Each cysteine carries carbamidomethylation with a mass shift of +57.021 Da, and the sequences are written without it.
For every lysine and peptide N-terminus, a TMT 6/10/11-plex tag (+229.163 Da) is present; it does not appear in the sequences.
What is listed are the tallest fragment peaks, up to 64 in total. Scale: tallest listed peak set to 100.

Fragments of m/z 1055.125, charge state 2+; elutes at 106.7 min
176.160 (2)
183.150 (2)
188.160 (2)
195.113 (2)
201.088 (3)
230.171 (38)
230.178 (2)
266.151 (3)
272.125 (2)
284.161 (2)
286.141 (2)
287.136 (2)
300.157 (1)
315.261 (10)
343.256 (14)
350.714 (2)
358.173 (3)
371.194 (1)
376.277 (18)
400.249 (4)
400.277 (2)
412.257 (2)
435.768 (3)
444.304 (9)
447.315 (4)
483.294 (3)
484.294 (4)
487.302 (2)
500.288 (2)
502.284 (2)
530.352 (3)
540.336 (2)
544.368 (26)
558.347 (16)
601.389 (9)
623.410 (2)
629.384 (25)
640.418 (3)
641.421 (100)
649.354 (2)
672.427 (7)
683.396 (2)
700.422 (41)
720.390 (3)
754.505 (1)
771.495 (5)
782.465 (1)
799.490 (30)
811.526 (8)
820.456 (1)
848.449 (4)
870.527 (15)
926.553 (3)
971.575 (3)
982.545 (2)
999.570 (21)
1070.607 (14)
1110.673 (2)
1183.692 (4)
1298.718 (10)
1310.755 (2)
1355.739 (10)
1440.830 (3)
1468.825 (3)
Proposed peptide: ITNAAVAEALDGLPPAK
Est. probability: 99%
PTMs: only the fixed ones | Formula: C89[13C]8H163N21[15N]2O28 | Theoretical neutral mass: 2108.2247 Da | Explained intensity: 91% | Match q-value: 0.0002 | Protein match: FeS cluster assembly scaffold protein NifU (Dhaf_3580, B8FQR0) | Order not fixed by the main ion series: none
Peak labels:
- y1, 376.277
- y2, 447.315
- y3, 544.368
- y4, 641.421
- y5, 754.505
- y6, 811.526
- y7, 926.553
- y9, 1110.673
- y11, 1310.755
- b1, 343.256
- b2, 444.304
- b3, 558.347
- b4, 629.384
- b5, 700.422
- b6, 799.490
- b7, 870.527
- b8, 999.570
- b9, 1070.607
- b10, 1183.692
- b11, 1298.718
- b12, 1355.739
- b13, 1468.825
- y4-H2O, 623.410
- b3-H2O, 540.336
- b5-NH3, 683.396
- b6-NH3, 782.465
- b8-NH3, 982.545
- a1, 315.261
- a3, 530.352
- a4, 601.389
- a5, 672.427
- a6, 771.495
- a8, 971.575
- a13, 1440.830
- int(PP), 195.113
- int(AE), 201.088
- int(PPA), 266.151
- int(AEA), 272.125
- int(LDG), 286.141
- int(TNA), 287.136
- int(VAE), 300.157
- int(TNAA), 358.173
- int(AVAE), 371.194
- intact tag, 230.171

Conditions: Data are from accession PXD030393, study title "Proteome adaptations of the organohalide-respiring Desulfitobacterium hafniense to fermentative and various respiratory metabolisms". Sample from Desulfitobacterium hafniense DCB-2. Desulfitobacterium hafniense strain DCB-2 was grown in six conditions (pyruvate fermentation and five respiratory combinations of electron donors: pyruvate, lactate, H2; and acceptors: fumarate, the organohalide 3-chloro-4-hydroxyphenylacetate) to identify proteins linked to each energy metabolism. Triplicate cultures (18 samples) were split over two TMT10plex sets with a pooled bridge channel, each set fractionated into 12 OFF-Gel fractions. Experimental condition: strain: DCB-2; material: cells; extract: OFF-Gel peptide fraction; fraction: 02. Cleaved with trypsin. Fragmentation by HCD; spectra measured on Orbitrap Fusion Lumos.